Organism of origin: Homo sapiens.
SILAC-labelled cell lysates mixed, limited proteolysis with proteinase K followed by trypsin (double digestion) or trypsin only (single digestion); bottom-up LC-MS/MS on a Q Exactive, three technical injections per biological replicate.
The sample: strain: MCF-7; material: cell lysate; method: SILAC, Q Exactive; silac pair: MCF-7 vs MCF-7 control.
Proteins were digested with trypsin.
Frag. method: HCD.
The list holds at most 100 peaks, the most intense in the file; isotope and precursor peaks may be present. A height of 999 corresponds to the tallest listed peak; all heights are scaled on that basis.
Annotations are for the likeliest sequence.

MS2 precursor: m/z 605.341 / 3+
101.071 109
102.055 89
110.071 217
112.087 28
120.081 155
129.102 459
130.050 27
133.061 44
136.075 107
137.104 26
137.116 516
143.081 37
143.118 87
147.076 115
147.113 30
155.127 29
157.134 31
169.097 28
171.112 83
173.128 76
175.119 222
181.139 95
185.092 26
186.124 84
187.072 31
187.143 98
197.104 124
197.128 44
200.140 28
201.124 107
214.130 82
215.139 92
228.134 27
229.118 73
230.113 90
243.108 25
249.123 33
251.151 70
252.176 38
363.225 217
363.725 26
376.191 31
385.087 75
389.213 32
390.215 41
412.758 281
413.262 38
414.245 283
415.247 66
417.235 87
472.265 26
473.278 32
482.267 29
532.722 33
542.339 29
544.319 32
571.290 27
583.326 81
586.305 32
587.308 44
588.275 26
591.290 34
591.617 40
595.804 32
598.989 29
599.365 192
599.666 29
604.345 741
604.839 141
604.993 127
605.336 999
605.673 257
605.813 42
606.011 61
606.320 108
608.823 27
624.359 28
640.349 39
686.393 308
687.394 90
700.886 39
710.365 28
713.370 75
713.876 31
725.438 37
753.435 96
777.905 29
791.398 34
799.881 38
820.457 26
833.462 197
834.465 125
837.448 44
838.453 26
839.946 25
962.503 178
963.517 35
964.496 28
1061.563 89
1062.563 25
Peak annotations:
mz,ion
175.119,y1
414.245,y4
542.339,y5
599.365,y6
686.393,y7
833.462,y8
417.235,y8^2+
962.503,y9
1061.563,y10
214.130,b2
583.326,b6
640.349,b7
753.435,b8
700.886,b14^2+
820.457,b17^2+
197.104,b2-NH3
482.267,b10-H2O^2+
725.438,a8
599.666,p-NH3^3+
605.336,p^3+
102.055,imm. E
112.087,imm. R-NH3
120.081,imm. F
415.247,y4 iso1
605.673,p^3+ iso1
606.011,p^3+ iso2
687.394,y7 iso1
834.465,y8 iso1
1062.563,y10 iso1
Possible identities: {"GRPSGKGIVEFSGKPAAR": "very strong, 99%"}
Molecular formula: C79H132N26O23
Theoretical neutral mass: 1812.9959 Da
Share of listed intensity explained: 42%
Species: Homo sapiens
Neutral mass: 1813.001 Da
Order not shown by the fragments: G1-R2, P3-K6, P15-A17